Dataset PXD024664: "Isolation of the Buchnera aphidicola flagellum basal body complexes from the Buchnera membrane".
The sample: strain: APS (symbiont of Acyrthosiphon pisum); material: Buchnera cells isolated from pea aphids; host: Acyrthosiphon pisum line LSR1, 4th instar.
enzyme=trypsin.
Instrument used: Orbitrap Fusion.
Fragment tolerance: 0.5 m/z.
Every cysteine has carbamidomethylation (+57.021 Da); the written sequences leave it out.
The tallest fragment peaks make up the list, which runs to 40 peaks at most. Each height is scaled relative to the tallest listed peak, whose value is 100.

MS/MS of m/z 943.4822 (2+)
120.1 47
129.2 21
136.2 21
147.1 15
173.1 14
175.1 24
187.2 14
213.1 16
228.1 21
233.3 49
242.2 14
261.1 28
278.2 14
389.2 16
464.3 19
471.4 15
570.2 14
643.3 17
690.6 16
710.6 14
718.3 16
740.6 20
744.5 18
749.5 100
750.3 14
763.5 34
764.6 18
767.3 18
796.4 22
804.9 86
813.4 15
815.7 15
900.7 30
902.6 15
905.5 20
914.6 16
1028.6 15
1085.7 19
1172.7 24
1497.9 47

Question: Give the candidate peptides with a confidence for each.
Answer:
#1 FIQPDLSGQHGLEAAFR	0.99

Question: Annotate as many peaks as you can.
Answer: 175.1 y1 | 464.3 y4 | 763.5 y7 | 900.7 y8 | 1028.6 y9 | 1085.7 y10 | 1172.7 y11 | 1497.9 y14 | 749.5 y14 2+ | 813.4 y15 2+ | 261.1 b2 | 389.2 b3 | 740.6 y14-H2O 2+ | 233.3 a2 | 764.6 y7 iso1

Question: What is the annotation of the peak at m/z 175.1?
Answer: m/z: 175.1 | Ion: y1 | Description: the last residue (R), charge 1+

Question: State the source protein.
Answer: DNA-directed RNA polymerase subunit beta (rpoB, P57146), residues 38 to 54.

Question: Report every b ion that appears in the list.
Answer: b2 and b3.

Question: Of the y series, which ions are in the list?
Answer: y1, y4, y7, y8, y9, y10, y11, y14 and y15.